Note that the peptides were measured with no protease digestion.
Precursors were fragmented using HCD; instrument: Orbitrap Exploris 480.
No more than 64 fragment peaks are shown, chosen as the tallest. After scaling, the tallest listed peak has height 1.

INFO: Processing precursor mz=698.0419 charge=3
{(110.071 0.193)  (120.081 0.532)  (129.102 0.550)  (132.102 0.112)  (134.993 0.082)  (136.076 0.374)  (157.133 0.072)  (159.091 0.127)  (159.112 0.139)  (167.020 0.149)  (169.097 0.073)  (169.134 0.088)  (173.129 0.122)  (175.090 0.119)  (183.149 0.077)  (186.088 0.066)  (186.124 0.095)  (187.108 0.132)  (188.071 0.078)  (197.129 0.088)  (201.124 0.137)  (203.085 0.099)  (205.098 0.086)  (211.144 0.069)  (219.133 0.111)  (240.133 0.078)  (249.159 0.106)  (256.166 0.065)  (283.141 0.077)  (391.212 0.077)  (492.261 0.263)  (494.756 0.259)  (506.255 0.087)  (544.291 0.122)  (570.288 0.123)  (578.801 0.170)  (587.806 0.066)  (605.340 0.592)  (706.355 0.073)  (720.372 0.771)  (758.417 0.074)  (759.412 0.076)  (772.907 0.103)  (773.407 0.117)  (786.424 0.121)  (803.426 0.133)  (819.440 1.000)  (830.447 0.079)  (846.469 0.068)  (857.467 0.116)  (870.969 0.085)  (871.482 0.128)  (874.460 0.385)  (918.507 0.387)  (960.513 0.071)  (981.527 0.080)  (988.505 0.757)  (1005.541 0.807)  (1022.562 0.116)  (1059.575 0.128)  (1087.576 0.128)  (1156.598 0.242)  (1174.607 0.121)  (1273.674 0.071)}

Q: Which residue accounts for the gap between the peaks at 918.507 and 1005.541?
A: The separation is 87.034, consistent with serine (S) at residue mass 87.032.

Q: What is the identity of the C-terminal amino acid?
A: L/I, leucine or isoleucine.

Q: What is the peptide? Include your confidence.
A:
#1 MAFRVPTANVSVVDLTCRL - 99%

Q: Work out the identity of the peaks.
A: 120.081 is immonium F | 132.102 is y1 | 159.112 is VS-CO internal | 169.097 is VS-H2O internal | 169.134 is VP-CO internal | 175.090 is a2 | 186.088 is AN internal | 187.108 is VS internal | 197.129 is VP internal | 203.085 is b2 | 391.212 is y3 | 492.261 is y4 | 494.756 is b9 2+ | 506.255 is b4 | 544.291 is b10 2+ | 570.288 is PTANVS internal | 578.801 is b11-H2O 2+ | 587.806 is b11 2+ | 605.340 is y5 | 720.372 is y6 | 803.426 is b7 | 819.440 is y7 | 846.469 is a8 | 874.460 is b8 | 918.507 is y8 | 960.513 is a9 | 988.505 is b9 | 1005.541 is y9 | 1059.575 is a10 | 1087.576 is b10 | 1156.598 is b11-H2O | 1174.607 is b11 | 1273.674 is b12

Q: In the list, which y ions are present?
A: y1, y3, y4, y5, y6, y7, y8 and y9.

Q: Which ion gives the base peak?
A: The ion y7 accounts for m/z 819.440: the last 7 residues (VDLTCRL), charge 1+.